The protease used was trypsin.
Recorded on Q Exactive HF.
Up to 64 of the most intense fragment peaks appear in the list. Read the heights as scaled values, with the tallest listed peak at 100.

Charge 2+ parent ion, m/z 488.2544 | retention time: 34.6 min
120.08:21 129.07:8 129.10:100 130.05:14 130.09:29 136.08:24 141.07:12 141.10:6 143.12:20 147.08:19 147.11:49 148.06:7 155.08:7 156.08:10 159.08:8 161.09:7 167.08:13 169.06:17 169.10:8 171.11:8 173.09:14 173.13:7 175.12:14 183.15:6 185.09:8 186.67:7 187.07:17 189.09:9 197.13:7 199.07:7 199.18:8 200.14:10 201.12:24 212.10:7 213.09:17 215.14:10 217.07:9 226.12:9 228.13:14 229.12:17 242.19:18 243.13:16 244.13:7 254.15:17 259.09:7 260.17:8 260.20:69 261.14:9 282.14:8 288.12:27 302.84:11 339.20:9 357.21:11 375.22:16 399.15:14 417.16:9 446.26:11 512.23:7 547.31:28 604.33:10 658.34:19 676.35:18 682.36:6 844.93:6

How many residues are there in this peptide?
Its length is 9 residues.

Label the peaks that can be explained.
147.11 is y1 +K | 260.20 is y2 +L | 375.22 is y3 +D | 446.26 is y4 +A | 547.31 is y5 +T | 676.35 is y6 +E | 187.07 is b2 +EG | 129.10 is y1-H2O | 130.09 is y1-NH3 | 242.19 is y2-H2O | 357.21 is y3-H2O | 658.34 is y6-H2O | 169.06 is b2-H2O | 282.14 is b3-H2O | 512.23 is b5-H2O | 159.08 is a2 | 288.12 is int. TAD

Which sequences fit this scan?
EGLETADLK - 0.99

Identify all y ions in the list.
y1, y2, y3, y4, y5 and y6.

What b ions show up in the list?
b2.